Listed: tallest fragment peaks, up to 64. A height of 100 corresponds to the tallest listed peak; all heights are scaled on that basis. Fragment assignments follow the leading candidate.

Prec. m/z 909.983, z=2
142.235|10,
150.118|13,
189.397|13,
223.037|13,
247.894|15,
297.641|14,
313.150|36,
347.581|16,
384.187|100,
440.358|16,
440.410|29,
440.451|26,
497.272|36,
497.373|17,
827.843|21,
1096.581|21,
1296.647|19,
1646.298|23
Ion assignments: b3 = 313.150, b4 = 384.187, b5 = 497.272
Proposed peptide: [Acetyl]-AAQALVSSSLTSSVQTAR [0.60] or none of these [0.40]
Measured neutral mass: 1817.951 Da

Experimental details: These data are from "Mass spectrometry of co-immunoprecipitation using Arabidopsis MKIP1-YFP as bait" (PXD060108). The sample was taken from Arabidopsis thaliana. Recorded for this sample: strain: Col-0; extract: anti-YFP co-immunoprecipitate. Digest: trypsin. For these measurements the instrument was Q Exactive. Charge deconvolution was applied to those fragments whose charge was readable.